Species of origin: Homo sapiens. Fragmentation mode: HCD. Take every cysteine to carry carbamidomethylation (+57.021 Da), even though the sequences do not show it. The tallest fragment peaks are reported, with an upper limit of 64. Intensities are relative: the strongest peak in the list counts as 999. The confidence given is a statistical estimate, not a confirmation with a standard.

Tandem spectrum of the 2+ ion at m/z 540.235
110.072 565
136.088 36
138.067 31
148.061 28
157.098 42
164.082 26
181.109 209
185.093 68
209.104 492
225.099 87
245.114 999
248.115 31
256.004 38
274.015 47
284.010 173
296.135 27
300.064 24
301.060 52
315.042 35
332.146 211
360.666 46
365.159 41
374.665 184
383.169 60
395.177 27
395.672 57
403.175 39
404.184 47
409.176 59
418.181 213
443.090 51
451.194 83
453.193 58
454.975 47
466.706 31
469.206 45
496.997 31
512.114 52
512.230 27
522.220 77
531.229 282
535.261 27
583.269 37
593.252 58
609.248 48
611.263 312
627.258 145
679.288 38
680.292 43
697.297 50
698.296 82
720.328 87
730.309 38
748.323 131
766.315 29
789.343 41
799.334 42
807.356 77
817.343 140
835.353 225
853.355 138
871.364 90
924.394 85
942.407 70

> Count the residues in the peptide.
It contains 10 residues.

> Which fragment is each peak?
148.061 -> y1, 245.114 -> y2, 332.146 -> y3, 469.206 -> y4, 697.297 -> y6, 871.364 -> y8, 942.407 -> y9, 209.104 -> b2, 296.135 -> b3, 383.169 -> b4, 611.263 -> b6, 748.323 -> b7, 374.665 -> b7^2, 835.353 -> b8, 418.181 -> b8^2, 466.706 -> b9^2, 451.194 -> y4-18, 679.288 -> y6-18, 766.315 -> y7-18, 853.355 -> y8-18, 924.394 -> y9-18, 365.159 -> b4-18, 593.252 -> b6-18, 730.309 -> b7-18, 817.343 -> b8-18, 409.176 -> b8-18^2, 181.109 -> a2, 583.269 -> a6, 720.328 -> a7, 807.356 -> a8, 531.229 -> precursor-18^2, 157.098 -> SP-28 internal, 185.093 -> SP internal, 225.099 -> HS internal, 453.193 -> SPMH internal, 110.072 -> imm H

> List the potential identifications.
{"HASSPMHSPE": "99%"}

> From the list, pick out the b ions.
b2, b3, b4, b6, b7, b8 and b9.

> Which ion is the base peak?
At m/z 245.114 the ion is y2, which denotes the last 2 residues (PE), charge 1+.

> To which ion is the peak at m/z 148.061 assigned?
What appears at m/z 148.061 is y1, namely the last residue (E), charge 1+.